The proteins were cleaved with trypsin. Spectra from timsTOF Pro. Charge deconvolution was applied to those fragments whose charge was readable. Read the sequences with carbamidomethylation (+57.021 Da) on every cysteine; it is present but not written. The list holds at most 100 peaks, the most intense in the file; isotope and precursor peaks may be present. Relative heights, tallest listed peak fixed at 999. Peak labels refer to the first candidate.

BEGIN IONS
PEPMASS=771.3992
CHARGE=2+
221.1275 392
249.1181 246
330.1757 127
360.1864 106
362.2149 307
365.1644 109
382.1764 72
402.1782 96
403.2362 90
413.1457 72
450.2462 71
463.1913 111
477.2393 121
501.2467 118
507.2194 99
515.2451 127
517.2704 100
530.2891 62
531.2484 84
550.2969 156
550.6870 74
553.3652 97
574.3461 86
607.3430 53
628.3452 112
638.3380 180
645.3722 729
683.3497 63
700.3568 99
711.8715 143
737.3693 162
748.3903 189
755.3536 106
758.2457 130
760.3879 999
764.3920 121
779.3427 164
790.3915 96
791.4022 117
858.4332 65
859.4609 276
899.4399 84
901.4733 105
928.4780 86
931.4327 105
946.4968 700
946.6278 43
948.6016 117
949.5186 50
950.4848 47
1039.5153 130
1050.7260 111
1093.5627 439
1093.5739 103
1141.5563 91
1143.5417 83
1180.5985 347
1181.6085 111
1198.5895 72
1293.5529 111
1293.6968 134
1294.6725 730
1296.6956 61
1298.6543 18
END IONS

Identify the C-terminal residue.
The residue is arginine (R).

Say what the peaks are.
517.2704 y(4)+; 645.3722 y(5)+ +K; 760.3879 y(6)+ +D; 859.4609 y(7)+ +V; 946.4968 y(8)+ +S; 1093.5627 y(9)+ +F; 1180.5985 y(10)+ +S; 1293.6968 y(11)+ +L; 362.2149 b(3)+ +TFL; 683.3497 b(6)+ +SFS; 628.3452 y(5)-NH3+; 928.4780 y(8)-H2O+; 638.3380 y(11)-H2O++; 711.8715 y(12)-H2O++; 764.3920 b(7)-H2O+; 221.1275 a(2)+; 1181.6085 y(10)+ 13C

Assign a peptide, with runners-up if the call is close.
TFLSFSVDKDVQR
Chance of being right: 99%

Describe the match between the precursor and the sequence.
The calculated value is m/z 771.4016, and the resulting error is -3.1 ppm.

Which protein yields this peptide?
Annexin A9 (Anxa9, Q9JHQ0), residues 37 to 49.